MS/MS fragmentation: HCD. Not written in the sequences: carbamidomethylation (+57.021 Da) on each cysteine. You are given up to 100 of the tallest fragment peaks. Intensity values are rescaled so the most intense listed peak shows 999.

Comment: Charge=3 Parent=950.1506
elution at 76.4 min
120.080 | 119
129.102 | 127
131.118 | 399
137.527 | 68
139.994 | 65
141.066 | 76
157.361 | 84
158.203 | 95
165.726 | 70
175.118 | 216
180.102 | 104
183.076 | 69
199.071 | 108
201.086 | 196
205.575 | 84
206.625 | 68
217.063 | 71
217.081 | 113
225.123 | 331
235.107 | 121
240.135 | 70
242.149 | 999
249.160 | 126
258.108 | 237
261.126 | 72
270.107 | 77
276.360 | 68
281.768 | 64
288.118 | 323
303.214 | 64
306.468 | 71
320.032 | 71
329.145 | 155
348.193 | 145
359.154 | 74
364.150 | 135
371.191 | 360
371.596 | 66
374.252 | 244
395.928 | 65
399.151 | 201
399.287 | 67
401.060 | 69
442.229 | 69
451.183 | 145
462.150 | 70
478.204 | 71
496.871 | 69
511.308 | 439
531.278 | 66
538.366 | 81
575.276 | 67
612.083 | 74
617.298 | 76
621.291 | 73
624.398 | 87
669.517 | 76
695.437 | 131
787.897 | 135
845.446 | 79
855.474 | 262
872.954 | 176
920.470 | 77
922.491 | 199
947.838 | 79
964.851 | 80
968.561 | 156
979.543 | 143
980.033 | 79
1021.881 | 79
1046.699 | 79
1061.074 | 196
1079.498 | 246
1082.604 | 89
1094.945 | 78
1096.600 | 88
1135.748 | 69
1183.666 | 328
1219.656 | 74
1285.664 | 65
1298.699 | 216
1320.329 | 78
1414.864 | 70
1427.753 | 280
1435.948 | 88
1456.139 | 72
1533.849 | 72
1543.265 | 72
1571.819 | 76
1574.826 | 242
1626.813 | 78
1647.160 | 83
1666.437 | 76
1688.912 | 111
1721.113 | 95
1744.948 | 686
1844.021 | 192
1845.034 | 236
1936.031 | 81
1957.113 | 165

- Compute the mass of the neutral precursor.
  2847.430 Da, found by subtracting 1.00728 from the m/z and multiplying the difference by 3.

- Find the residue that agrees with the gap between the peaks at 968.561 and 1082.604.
  With a residue mass of 114.043, asparagine (N) matches the gap of 114.043.

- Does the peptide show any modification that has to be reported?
  No, nothing to report.

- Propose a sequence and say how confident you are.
  1) LQEASEAYLVGLFEDTNLCAIHAKR, confident

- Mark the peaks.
  Imm-F (120.080), y1 (175.118), b2-17 (225.123), b2 (242.149), internal EAS (288.118), y2 (303.214), internal QEA (329.145), internal AYL (348.193), internal EAY (364.150), b3 (371.191), y3 (374.252), b4 (442.229), internal SEAY (451.183), y4 (511.308), y5 (624.398), y6 (695.437), y13^2 (787.897), y7 (855.474), y15^2 (872.954), y16^2 (922.491), y8 (968.561), y9 (1082.604), y10 (1183.666)

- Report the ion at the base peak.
  That's b2 at m/z 242.149, in other words the first 2 residues (LQ), charge 1+.

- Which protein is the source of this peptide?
  Histone H3.3 (H3-3A, P84243), residues 93 to 117 (not unique: other genes encoding it, 1).

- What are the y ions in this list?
  y1, y2, y3, y4, y5, y6, y7, y8, y9, y10, y13, y15 and y16.